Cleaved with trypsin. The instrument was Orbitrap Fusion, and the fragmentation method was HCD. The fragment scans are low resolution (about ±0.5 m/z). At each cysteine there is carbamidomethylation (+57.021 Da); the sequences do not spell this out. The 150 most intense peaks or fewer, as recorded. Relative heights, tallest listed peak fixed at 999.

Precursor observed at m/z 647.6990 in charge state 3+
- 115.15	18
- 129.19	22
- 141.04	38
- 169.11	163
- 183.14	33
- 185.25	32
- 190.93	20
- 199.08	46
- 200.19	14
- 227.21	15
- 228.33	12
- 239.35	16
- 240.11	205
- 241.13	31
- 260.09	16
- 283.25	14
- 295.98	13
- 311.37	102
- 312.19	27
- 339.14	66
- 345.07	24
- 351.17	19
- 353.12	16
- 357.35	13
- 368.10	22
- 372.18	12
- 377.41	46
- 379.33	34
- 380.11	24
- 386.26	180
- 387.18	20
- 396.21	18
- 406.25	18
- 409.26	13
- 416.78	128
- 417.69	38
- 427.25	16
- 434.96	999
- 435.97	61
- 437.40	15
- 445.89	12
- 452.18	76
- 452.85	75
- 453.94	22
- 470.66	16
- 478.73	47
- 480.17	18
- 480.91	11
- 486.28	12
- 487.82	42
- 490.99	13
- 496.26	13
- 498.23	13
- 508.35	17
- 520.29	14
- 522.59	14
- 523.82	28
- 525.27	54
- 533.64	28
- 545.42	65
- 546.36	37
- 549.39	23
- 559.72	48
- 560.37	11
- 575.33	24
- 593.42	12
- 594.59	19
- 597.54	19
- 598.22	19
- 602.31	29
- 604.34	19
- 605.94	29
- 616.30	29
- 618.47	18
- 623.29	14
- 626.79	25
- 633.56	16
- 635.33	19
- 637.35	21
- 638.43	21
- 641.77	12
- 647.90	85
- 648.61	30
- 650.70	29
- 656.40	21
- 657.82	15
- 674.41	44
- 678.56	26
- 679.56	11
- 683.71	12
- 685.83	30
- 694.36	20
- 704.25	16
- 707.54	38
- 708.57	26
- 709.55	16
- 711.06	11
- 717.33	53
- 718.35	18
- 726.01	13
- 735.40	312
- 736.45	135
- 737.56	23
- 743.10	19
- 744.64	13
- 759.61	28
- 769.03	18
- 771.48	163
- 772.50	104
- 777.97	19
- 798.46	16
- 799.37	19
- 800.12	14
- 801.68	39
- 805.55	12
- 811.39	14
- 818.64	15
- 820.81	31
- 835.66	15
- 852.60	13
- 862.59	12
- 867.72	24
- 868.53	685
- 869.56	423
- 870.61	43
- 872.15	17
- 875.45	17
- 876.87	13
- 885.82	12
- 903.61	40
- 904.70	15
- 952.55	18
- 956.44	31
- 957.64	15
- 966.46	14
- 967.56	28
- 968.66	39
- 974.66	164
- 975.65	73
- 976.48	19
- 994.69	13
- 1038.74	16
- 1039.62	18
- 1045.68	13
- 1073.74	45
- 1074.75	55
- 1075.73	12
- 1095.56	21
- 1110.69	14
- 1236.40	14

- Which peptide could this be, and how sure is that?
    TPSAPAPIPAAVPPETVVAR	secure, 99%

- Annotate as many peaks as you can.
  {"545.42": "y5", "674.41": "y6", "771.48": "y7", "386.26": "y7^2", "868.53": "y8", "434.96": "y8^2", "967.56": "y9", "199.08": "b2", "525.27": "b6", "735.40": "b8", "416.78": "b9^2", "903.61": "b10", "974.66": "b11", "487.82": "b11^2", "1073.74": "b12", "656.40": "y6-18", "736.45": "b8 iso1", "772.50": "y7 iso1", "869.56": "y8 iso1", "904.70": "b10 iso1", "975.65": "b11 iso1"}

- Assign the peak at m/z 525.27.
  The identity of the m/z 525.27 peak is b6: the first 6 residues (TPSAPA), charge 1+.

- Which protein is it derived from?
  Parvulin-like PPIase (BK022_07990, A0A1S1P6Y4), residues 33 to 52.